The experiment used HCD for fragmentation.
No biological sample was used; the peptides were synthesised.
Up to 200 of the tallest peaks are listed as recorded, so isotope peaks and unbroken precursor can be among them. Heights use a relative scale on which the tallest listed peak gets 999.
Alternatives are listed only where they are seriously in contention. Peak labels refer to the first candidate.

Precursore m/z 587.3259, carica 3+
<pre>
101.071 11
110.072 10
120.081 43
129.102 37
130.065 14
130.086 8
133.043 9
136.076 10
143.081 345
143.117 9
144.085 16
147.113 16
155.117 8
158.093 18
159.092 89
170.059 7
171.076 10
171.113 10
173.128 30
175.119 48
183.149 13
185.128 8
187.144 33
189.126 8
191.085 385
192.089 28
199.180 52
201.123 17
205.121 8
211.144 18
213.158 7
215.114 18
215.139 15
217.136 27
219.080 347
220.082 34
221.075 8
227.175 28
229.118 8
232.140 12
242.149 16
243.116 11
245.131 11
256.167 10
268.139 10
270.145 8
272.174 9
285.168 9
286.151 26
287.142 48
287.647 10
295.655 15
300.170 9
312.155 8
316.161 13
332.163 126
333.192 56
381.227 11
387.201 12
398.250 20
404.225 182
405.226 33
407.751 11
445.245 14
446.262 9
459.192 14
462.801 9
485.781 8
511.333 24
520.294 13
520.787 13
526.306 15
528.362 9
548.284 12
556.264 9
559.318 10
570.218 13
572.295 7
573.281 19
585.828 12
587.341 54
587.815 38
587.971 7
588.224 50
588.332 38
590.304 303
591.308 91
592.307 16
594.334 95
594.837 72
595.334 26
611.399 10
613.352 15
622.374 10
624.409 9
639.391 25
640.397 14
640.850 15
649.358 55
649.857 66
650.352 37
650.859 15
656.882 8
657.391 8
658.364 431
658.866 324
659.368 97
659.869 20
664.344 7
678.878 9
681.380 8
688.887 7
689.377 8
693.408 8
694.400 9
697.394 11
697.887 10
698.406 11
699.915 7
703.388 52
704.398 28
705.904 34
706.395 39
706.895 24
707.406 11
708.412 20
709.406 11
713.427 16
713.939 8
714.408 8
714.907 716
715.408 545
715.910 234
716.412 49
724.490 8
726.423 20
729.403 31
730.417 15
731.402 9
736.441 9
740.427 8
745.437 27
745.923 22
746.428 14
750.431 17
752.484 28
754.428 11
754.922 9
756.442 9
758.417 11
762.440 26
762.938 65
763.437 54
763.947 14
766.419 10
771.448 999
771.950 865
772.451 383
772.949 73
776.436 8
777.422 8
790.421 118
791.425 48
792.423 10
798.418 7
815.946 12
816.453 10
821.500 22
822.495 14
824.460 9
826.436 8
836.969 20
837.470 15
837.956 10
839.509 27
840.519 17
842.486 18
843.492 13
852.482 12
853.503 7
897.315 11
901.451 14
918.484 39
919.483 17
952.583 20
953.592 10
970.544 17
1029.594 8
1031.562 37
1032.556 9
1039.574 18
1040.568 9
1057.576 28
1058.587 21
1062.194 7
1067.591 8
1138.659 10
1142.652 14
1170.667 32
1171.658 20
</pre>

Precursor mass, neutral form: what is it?
Taking the proton mass 1.00728 off the m/z and then multiplying by 3 gives 1758.956 Da.

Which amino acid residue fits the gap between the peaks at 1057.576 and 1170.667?
Between the peaks lies a gap of 113.091, matching leucine or isoleucine (L/I), for which the residue mass is 113.084.

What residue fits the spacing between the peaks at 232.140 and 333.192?
Between the peaks lies a gap of 101.052, matching threonine (T), for which the residue mass is 101.048.

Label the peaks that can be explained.
y1: 175.119
y2: 232.140
y3: 333.192
y4: 404.225
y5: 590.304
y5^2+: 295.655
y6: 703.388
y7: 790.421
y8: 918.484
y9: 1031.562
y10^2+: 594.334
y11^2+: 658.364
y12^2+: 714.907
y13^2+: 771.448
y14^2+: 836.969
b2: 219.080
b3: 332.163
b4: 445.245
b6: 729.403
b7: 842.486
b8: 970.544
b8^2+: 485.781
b9: 1057.576
b10: 1170.667
b11^2+: 678.878
y1-NH3: 158.093
y2-NH3: 215.114
y3-NH3: 316.161
y4-NH3: 387.201
y5-H2O: 572.295
y5-NH3: 573.281
y5-NH3^2+: 287.142
y8-NH3: 901.451
y11-H2O^2+: 649.358
y11-NH3^2+: 649.857
y12-H2O^2+: 705.904
y12-NH3^2+: 706.395
y13-H2O^2+: 762.440
y13-NH3^2+: 762.938
b9-H2O: 1039.574
b9-H2O^2+: 520.294
a2: 191.085
internal-SL-CO: 173.128
internal-LL-CO: 199.180
internal-SL: 201.123
internal-ML-CO: 217.136
internal-LL: 227.175
internal-LQ: 242.149
internal-ML: 245.131
internal-LW-CO: 272.174
internal-QR: 285.168
internal-LW: 300.170
internal-LQR: 398.250
internal-LLQR: 511.333
internal-QRLQ: 526.306
immonium Q: 101.071
immonium W: 159.092
a2 M+1: 192.089
b2 M+1: 220.082
y5-NH3^2+ M+1: 287.647
y4 M+1: 405.226
y5 M+1: 591.308
y5 M+2: 592.307
y10^2+ M+1: 594.837
y10^2+ M+2: 595.334
y11^2+ M+1: 658.866
y11^2+ M+2: 659.368
y11^2+ M+3: 659.869
y12-NH3^2+ M+1: 706.895
y12^2+ M+1: 715.408
y12^2+ M+2: 715.910
y12^2+ M+3: 716.412
y13-NH3^2+ M+1: 763.437
y13^2+ M+1: 771.950
y13^2+ M+2: 772.451
y13^2+ M+3: 772.949
y7 M+1: 791.425
y7 M+2: 792.423
y14^2+ M+1: 837.470
b7 M+1: 843.492
y8 M+1: 919.483
b9 M+1: 1058.587

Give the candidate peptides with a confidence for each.
SMLLQRLQSLWATGR
P(correct): 99%

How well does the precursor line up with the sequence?
The m/z calculates to 587.3260, so the error is -0.2 ppm.

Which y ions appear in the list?
y1, y2, y3, y4, y5, y6, y7, y8, y9, y10, y11, y12, y13 and y14.

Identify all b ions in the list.
b2, b3, b4, b6, b7, b8, b9, b10 and b11.

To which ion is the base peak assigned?
m/z 771.448, ion y13^2+, the last 13 residues (LLQRLQSLWATGR), charge 2+.